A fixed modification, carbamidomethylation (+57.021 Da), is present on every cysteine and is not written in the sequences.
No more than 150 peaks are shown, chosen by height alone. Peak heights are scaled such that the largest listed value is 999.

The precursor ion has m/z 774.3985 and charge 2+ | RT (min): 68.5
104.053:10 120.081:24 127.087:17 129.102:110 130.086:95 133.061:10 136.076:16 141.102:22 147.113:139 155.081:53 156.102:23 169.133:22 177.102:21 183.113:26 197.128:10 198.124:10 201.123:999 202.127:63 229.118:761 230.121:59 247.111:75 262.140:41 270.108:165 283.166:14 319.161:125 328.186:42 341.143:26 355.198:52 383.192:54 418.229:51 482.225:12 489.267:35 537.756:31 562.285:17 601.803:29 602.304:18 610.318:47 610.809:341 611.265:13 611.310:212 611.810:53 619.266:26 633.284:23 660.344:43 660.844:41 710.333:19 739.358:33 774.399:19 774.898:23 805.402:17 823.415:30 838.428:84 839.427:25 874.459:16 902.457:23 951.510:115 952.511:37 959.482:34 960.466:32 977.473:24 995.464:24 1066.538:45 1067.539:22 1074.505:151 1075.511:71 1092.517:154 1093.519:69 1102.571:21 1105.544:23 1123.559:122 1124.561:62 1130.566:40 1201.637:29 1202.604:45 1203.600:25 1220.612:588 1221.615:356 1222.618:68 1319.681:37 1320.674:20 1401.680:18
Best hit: DIVPGDIVEVAVGDK with a sodium ion in place of a proton (+21.982 Da); the site is not settled
Match probability: 90%
Observed mass: 1546.782 Da
Annotation:
ion	m/z
y1	147.11
y2	262.14
y3	319.16
y4	418.23
y5	489.27
y7	739.36
y8	838.43
y9	951.51
y10	1066.54
y11	1123.56
y11^2	562.29
y12	1220.61
y12^2	610.81
y13	1319.68
y13^2	660.34
b2	229.12
b3	328.19
b9	960.47
b11	1130.57
b14	1401.68
y1-H2O	129.10
y1-NH3	130.09
y11-H2O	1105.54
y12-H2O	1202.60
y12-H2O^2	601.80
a2	201.12
a11	1102.57
precursor^2	774.40
int. PG-CO	127.09
int. PG	155.08
int. VP-CO	169.13
int. VP	197.13
int. PGD	270.11
int. PGDI	383.19
int. PGDIVE[+21.9819]	633.28
a2 13C	202.13
b2 13C	230.12
y12-H2O^2 13C	602.30
y12^2 13C	611.31
y12^2 13C2	611.81
y13^2 13C	660.84
precursor^2 13C	774.90
y8 13C	839.43
y9 13C	952.51
y10 13C	1067.54
y11 13C	1124.56
y12-H2O 13C	1203.60
y12 13C	1221.62
y12 13C2	1222.62
y13 13C	1320.67

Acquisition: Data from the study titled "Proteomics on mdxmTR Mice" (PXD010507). The sample is from Mus musculus. Muscle homogenised in ammonium bicarbonate, desalted, RapiGest denaturation, TCEP reduction, iodoacetamide alkylation, overnight trypsin digestion; nano-LC (Ultimate 3000, 120 min) on Q Exactive, DDA top-10, HCD NCE 30. Sample conditions: strain: mdxmTR; material: skeletal muscle. Protein cleavage by trypsin. Analysis was carried out on Q Exactive.